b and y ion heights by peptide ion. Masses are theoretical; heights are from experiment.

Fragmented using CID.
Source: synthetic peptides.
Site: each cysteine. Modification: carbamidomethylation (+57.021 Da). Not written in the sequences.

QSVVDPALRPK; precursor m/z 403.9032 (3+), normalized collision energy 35
> 584.388=1 [y5]
> 541.322=1 [y10++]
> 532.298=1 [b10++]
> 529.262=4 [b5]
> 513.351=8 [y4]
> 497.806=7 [y9++]
> 448.272=10 [y8++]
> 341.224=100 [y6++]

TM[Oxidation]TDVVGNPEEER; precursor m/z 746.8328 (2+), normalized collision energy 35
> 1244.575=19 [y11]
> 1189.504=3 [b11]
> 1143.528=7 [y10]
> 1060.462=2 [b10]
> 1028.501=9 [y9]
> 931.419=2 [b9]
> 929.432=49 [y8]
> 834.366=17 [b8]
> 830.364=100 [y7]
> 773.342=15 [y6]
> 720.323=6 [b7]
> 663.302=31 [b6]
> 659.299=52 [y5]
> 622.791=1 [y11++]
> 564.233=19 [b5]
> 562.247=2 [y4]
> 465.165=7 [b4]
> 433.204=3 [y3]
> 350.138=2 [b3]
> 304.162=4 [y2]
> 249.090=5 [b2]

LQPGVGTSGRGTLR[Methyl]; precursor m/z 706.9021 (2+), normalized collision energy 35
> 1224.670=14 [b13]
> 1171.654=15 [y12]
> 1111.585=2 [b12]
> 1074.601=2 [y11]
> 953.516=3 [b10]
> 918.512=6 [y9]
> 861.490=2 [y8]
> 760.442=1 [y7]
> 673.410=3 [y6]
> 653.362=1 [b7]
> 650.360=5 [y13++]
> 586.331=100 [y12++]
> 556.296=8 [b12++]
> 552.314=1 [b6]
> 537.804=1 [y11++]
> 509.294=2 [y10++]
> 460.288=6 [y4]
> 459.759=1 [y9++]
> 431.249=2 [y8++]
> 242.150=3 [b2]

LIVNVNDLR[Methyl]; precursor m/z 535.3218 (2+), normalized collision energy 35
> 956.552=1 [y8]
> 881.509=2 [b8]
> 843.468=100 [y7]
> 768.425=17 [b7]
> 744.400=49 [y6]
> 653.398=2 [b6]
> 630.357=17 [y5]
> 531.289=3 [y4]
> 478.780=5 [y8++]
> 440.287=9 [b4]
> 422.238=40 [y7++]
> 417.246=4 [y3]
> 326.244=13 [b3]
> 302.219=52 [y2]
> 227.175=32 [b2]
> 189.135=3 [y1]

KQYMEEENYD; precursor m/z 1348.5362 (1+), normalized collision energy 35
> 1220.441=8 [y9]
> 1215.499=100 [b9]
> 1092.383=7 [y8]
> 1052.435=38 [b8]
> 938.392=40 [b7]
> 929.319=3 [y7]
> 809.350=20 [b6]
> 798.279=2 [y6]
> 680.307=15 [b5]
> 551.265=5 [b4]
> 420.224=1 [b3]